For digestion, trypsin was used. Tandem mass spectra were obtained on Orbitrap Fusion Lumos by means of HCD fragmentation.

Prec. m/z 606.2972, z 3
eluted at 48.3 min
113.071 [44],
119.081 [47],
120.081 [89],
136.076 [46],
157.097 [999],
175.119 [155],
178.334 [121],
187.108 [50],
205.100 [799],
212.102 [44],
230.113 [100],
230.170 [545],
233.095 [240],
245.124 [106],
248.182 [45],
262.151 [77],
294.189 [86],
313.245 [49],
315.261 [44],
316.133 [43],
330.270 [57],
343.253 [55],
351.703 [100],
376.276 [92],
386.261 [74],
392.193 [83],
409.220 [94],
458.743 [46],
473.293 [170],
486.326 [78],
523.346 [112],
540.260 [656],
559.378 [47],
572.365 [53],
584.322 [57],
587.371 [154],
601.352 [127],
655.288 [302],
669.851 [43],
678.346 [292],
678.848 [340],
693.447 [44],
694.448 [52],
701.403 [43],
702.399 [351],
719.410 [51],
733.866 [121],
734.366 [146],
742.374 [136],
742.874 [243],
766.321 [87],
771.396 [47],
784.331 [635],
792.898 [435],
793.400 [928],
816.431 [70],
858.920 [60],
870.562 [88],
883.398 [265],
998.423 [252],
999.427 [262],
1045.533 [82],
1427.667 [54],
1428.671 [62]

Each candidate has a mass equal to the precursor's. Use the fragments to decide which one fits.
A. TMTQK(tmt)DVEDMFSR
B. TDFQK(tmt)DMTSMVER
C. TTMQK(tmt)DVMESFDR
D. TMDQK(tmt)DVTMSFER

A fits best. For the b and y ions, the match counts are 12 for A, 1 for B, 6 for C and 3 for D.

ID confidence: 99%
Peaks accounted for: imm. F = 120.081, y1 = 175.119, a2 = 205.100, internal-TQ-H2O = 212.102, internal-TQ = 230.113, intact tag = 230.170, b2 = 233.095, y2-NH3 = 245.124, y2 = 262.151, b3-H2O = 316.133, y3-NH3 = 392.193, y3 = 409.220, b6-H2O++ = 458.743, internal-K(tmt)D = 473.293, internal-QK(tmt) = 486.326, y4 = 540.260, internal-K(tmt)DV = 572.365, internal-TQK(tmt) = 587.371, internal-QK(tmt)D = 601.352, y5 = 655.288, y9++ = 678.346, y9++ iso1 = 678.848, internal-K(tmt)DVE = 701.403, internal-TQK(tmt)D = 702.399, y10-NH3++ = 733.866, y10-NH3++ iso1 = 734.366, y10++ = 742.374, y10++ iso1 = 742.874, y6-H2O = 766.321, y6 = 784.331, y11++ = 792.898, y7 = 883.398, y8 = 998.423, y8 iso1 = 999.427